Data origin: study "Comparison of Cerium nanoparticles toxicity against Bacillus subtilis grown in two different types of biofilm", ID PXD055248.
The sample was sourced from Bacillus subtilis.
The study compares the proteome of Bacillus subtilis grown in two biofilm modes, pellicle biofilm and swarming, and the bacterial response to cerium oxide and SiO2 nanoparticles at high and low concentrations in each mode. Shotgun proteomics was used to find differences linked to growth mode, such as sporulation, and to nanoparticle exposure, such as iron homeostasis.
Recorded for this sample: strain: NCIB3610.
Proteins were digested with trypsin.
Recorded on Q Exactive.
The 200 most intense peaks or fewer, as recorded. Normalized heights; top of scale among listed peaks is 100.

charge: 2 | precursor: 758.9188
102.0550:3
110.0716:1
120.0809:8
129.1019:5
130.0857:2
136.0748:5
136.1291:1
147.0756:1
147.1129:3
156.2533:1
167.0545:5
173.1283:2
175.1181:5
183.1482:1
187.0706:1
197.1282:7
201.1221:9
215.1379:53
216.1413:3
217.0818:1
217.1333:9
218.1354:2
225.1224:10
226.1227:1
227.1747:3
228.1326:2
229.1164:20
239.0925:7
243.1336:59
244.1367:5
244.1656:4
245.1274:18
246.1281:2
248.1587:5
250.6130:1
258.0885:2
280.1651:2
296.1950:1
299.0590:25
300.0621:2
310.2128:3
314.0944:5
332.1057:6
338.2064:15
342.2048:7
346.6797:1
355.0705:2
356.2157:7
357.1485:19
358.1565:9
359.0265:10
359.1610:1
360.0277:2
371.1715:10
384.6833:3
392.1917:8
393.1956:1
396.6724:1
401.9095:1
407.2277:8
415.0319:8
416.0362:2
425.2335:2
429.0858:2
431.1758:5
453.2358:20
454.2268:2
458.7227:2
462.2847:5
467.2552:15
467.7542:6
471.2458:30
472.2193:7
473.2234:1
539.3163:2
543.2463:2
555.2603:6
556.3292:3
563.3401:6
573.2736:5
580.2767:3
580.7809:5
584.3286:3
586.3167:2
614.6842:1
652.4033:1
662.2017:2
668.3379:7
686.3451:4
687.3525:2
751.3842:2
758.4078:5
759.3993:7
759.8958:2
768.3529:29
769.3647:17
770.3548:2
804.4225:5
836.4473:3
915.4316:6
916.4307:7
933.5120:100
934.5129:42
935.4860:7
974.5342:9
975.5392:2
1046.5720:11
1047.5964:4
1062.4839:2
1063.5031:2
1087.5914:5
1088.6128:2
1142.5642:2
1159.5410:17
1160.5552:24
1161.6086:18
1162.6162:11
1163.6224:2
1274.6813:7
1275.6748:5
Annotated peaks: 147.1129 [y1 +K], 248.1587 [y2 +T], 462.2847 [y4 +TI], 563.3401 [y5 +T], 836.4473 [y7 +C[Carbamidomethyl]I], 933.5120 [y8 +P], 467.2552 [y8++], 1046.5720 [y9 +I], 1161.6086 [y10 +D], 1274.6813 [y11 +L], 243.1336 [b2 +EL], 356.2157 [b3 +L], 471.2458 [b4 +D], 584.3286 [b5 +I], 129.1019 [y1-H2O], 130.0857 [y1-NH3], 225.1224 [b2-H2O], 338.2064 [b3-H2O], 453.2358 [b4-H2O], 102.0550 [a1], 215.1379 [a2], 556.3292 [a5], 201.1221 [LD-CO internal], 227.1747 [LL internal], 229.1164 [LD internal], 258.0885 [PC[Carbamidomethyl] internal], 371.1715 [IPC[Carbamidomethyl] internal], 472.2193 [PC[Carbamidomethyl]IT internal], 216.1413 [a2 M+1], 244.1367 [b2 M+1], 467.7542 [y8++ M+1], 473.2234 [PC[Carbamidomethyl]IT internal M+1], 934.5129 [y8 M+1], 1162.6162 [y10 M+1], 1163.6224 [y10 M+2], 1275.6748 [y11 M+1]
Sequence: ELLDIPC[Carbamidomethyl]ITTITK (prob. 0.99)
Modifications: carbamidomethylation on C7; Precursor error: +0.8 ppm; Explained intensity: 54%; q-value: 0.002; From protein: Electron transfer flavoprotein subunit beta (etfB, P94550); Organism: Bacillus subtilis; Observed mass: 1515.823 Da; Peptide ends: one end was not made by the enzyme; Order not shown by the fragments: E1-L2, C7-I8, T10-I11